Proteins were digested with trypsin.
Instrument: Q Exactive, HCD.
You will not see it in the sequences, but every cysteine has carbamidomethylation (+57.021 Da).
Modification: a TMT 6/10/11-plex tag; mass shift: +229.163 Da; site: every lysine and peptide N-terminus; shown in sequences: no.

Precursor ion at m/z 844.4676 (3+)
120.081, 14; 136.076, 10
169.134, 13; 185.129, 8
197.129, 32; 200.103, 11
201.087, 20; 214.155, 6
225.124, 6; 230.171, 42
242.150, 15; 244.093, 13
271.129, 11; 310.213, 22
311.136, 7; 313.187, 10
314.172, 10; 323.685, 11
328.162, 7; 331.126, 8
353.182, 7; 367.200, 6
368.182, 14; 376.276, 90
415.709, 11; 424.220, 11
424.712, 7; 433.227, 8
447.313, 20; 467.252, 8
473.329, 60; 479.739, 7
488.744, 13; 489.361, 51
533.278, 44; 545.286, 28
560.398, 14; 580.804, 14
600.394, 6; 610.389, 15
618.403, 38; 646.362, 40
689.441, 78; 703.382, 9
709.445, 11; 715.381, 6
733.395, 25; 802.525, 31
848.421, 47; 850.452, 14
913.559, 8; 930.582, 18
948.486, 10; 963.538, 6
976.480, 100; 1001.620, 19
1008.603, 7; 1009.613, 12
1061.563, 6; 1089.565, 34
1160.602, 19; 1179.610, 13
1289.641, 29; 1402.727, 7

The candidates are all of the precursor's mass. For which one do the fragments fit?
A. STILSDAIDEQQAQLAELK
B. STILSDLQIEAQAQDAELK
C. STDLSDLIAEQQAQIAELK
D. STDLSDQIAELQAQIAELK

Option: D; peptide: STDLSDQIAELQAQIAELK. Ion matches (b and y): 8 for A, 4 for B, 12 for C and 16 for D.

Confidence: very strong, 99%
Ions assigned: 976.480 = b7, 376.276 = y1, 689.441 = y4, 489.361 = y2, 848.421 = b6, 533.278 = b3, 230.171 = whole tag, 646.362 = b4, 618.403 = y3, 1089.565 = b8, 802.525 = y5, 1289.641 = b10, 733.395 = b5, 201.087 = int AE, 1001.620 = y7, 1160.602 = b9, 930.582 = y6, 242.150 = int QI, 244.093 = int DQ, 200.103 = int QA, 314.172 = int IAE, 948.486 = a7, 313.187 = int QIA, 331.126 = int SDQ, 913.559 = y6-NH3, 185.129 = int IA, 328.162 = int QAQ, 1402.727 = b11, 715.381 = b5-H2O, 214.155 = int QI-CO, 1061.563 = a8, 600.394 = y3-H2O